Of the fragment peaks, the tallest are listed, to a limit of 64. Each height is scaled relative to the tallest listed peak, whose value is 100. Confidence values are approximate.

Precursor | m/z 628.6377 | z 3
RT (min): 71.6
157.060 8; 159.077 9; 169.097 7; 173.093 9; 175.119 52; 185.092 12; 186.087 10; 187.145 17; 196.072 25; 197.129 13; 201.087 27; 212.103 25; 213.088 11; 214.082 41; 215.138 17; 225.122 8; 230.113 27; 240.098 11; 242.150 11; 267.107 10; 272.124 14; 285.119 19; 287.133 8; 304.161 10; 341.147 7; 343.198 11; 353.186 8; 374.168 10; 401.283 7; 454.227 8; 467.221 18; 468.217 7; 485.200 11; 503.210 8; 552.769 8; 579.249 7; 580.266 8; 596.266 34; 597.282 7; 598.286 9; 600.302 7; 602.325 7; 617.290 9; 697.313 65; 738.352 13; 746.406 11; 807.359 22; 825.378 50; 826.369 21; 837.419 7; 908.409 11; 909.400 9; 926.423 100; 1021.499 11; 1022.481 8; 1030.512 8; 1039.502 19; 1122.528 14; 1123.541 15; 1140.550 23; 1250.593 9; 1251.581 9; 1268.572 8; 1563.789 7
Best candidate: GSSAAELQTLTQTEYER [firm, 99%]
Mods: none; Chemical formula: C78H126N22O32; Precursor mass error: +0.2 ppm; Share of listed intensity explained: 74%; Protein: Extra-cytoplasmic Solute Receptor (bug, Q1LQA1); Position in protein: 300-316; Order taken from the database: G1-A5, L7-Q8
Interpreted peaks:
ion	m/z
int(SA)	159.077
int(AE-CO)	173.093
y1	175.119
int(TL-CO)	187.145
int(TL-H2O)	197.129
int(AE)	201.087
int(QT-H2O)	212.103
b3-H2O	214.082
int(TL)	215.138
int(QT)	230.113
int(LQ)	242.150
int(AAE)	272.124
b4-H2O	285.119
y2-NH3	287.133
y2	304.161
int(LQT)	343.198
b5	374.168
y3	467.221
b6-H2O	485.200
b6	503.210
y4	596.266
b7-H2O	598.286
y5	697.313
y6-H2O	807.359
y6	825.378
y7-H2O	908.409
y7-NH3	909.400
y7	926.423
y8-H2O	1021.499
y8-NH3	1022.481
y8	1039.502
y9-H2O	1122.528
y9-NH3	1123.541
y9	1140.550
y10-H2O	1250.593
y10-NH3	1251.581

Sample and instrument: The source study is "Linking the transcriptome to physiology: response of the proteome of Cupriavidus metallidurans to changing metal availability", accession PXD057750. Origin (species): Cupriavidus metallidurans CH34. The protease used was trypsin. Instrument and fragmentation method: Orbitrap Exploris 480, HCD.